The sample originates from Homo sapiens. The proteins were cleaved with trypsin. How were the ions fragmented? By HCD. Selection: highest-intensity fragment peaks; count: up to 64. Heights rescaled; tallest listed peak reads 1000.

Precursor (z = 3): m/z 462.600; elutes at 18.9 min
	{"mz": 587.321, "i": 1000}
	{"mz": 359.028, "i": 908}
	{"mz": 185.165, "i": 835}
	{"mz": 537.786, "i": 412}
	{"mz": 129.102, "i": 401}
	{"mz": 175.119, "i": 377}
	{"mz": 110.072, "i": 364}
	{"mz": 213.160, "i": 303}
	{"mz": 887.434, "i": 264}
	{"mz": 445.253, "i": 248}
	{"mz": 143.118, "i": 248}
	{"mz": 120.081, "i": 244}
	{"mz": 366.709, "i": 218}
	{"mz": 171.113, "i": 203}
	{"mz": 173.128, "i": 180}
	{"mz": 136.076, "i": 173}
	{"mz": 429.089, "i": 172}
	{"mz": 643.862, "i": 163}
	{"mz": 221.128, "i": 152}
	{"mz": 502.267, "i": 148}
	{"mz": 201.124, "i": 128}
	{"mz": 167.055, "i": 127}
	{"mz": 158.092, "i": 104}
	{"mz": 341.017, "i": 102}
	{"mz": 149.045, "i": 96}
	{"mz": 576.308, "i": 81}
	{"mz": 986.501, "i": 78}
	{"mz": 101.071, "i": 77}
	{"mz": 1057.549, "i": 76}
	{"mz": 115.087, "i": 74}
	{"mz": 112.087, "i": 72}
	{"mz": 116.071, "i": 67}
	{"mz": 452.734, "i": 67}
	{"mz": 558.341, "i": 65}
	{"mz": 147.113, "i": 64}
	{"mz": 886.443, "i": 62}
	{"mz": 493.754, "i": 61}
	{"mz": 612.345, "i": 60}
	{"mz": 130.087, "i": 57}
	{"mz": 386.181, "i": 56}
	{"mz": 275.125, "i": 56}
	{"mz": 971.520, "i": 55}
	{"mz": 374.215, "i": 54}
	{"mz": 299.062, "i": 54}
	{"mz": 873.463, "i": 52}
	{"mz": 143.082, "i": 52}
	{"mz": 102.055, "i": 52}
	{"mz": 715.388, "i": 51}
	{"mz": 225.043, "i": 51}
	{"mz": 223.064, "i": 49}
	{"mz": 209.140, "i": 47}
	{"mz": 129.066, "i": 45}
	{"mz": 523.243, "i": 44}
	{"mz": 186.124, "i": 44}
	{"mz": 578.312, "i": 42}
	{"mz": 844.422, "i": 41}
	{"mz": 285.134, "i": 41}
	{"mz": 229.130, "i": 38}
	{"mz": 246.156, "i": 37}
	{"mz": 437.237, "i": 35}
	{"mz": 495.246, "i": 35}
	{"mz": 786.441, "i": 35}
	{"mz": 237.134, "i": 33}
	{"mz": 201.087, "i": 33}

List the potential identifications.
VIVAVGDRSSNLR (secure)

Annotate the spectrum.
R-NH3 immonium 112.087, internal-VA-CO 143.118, y1-NH3 158.092, internal-VA 171.113, y1 175.119, a2 185.165, b2 213.160, y6++ 366.709, y8++ 452.734, y9-NH3++ 493.754, y9++ 502.267, y10++ 537.786, y5 576.308, y11-H2O++ 578.312, y11++ 587.321, y12++ 643.862, y6-NH3 715.388, y8-H2O 886.443, y8-NH3 887.434, y9-NH3 986.501
Likely co-fragmented peptide: TFHHVYSGKDLIAQAR (4+), giving y2 246.156, y3 374.215, b3 386.181, y4 445.253, b4 523.243